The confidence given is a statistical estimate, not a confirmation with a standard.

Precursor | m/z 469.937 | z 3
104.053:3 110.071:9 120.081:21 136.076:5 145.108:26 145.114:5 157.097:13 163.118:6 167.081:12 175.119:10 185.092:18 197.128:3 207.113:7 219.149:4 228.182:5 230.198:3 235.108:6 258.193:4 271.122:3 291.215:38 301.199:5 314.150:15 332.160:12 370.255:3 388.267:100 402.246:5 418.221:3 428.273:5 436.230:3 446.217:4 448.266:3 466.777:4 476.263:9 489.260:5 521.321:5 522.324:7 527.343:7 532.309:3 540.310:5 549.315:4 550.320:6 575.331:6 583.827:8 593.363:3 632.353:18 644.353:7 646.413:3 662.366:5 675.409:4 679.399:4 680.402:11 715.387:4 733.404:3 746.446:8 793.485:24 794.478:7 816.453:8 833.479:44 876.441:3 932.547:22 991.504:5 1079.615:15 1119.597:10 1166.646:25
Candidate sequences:
1. (itraq4)-PSFVSAMRPK(itraq4) [0.99]
Mods: an iTRAQ 4-plex tag on the N-terminus and an iTRAQ 4-plex tag on K10; Intensity explained: 61%; Bonds covered: 8 of 9; Protein: Carboxylesterase 1D (Ces1d, Q8VCT4); Residues: 451-460; Species: Mus musculus; Stretches of unproven order: M7-R8
Annotated peaks:
- 104.053: imm M
- 120.081: imm F
- 145.108: intact tag
- 207.113: int. SF-CO
- 235.108: int. SF
- 291.215: y1
- 301.199: a2
- 370.255: y2-H2O
- 388.267: y2
- 446.217: int. SAMR
- 448.266: a3
- 466.777: y7(2+)
- 476.263: b3
- 527.343: y3-NH3
- 540.310: y8(2+)
- 575.331: b4
- 583.827: y9(2+)
- 644.353: b5-H2O
- 662.366: b5
- 675.409: y4
- 715.387: b6-H2O
- 733.404: b6
- 746.446: y5
- 816.453: y6-NH3
- 833.479: y6
- 932.547: y7
- 1079.615: y8
- 1166.646: y9

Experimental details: Sampled organism(s): Mus musculus. Recorded for this sample: material: sperm; itraq mix: Cmtm4 knockout and wild type. Proteins were digested with trypsin. The instrument was Q Exactive.